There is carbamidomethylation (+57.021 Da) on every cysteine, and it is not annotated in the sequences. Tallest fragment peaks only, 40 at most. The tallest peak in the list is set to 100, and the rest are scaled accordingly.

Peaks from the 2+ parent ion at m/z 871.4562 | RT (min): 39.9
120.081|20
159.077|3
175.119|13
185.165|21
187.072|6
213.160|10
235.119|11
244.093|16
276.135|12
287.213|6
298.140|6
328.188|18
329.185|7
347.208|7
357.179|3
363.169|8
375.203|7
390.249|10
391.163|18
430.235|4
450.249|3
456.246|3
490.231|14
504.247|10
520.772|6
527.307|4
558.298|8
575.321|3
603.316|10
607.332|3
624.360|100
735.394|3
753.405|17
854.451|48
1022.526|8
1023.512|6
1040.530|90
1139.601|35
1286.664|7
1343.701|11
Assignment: LVDAGFVWTEPHSKR (secure, 99%)
Formula: C80H120N22O22
Precursor mass error: +1.8 ppm
Intensity explained: 88%
Cleavages seen: 12 of 14
Protein match: 60S ribosomal export protein NMD3 (NMD3, Q96D46)
Protein positions: 95-109
Measured neutral mass: 1740.898 Da
Explained peaks:
y1 +R: 175.12
y3 +SK: 390.25
y4 +H: 527.31
y5 +P: 624.36
y6 +E: 753.41
y7 +T: 854.45
y8 +W: 1040.53
y8++: 520.77
y9 +V: 1139.60
y10 +F: 1286.66
y11 +G: 1343.70
b2 +LV: 213.16
b3 +D: 328.19
b5 +AG: 456.25
b6 +F: 603.32
y5-NH3: 607.33
y6-H2O: 735.39
y8-H2O: 1022.53
y8-NH3: 1023.51
a2: 185.17
a6: 575.32
int(DA-CO): 159.08
int(DA): 187.07
int(PH): 235.12
int(DAG): 244.09
int(AGF): 276.14
int(AGFV): 375.20
int(DAGF): 391.16
int(PHSK): 450.25
immonium F: 120.08

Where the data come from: The sample comes from Homo sapiens. Proteins were digested with trypsin. MS/MS fragmentation: HCD.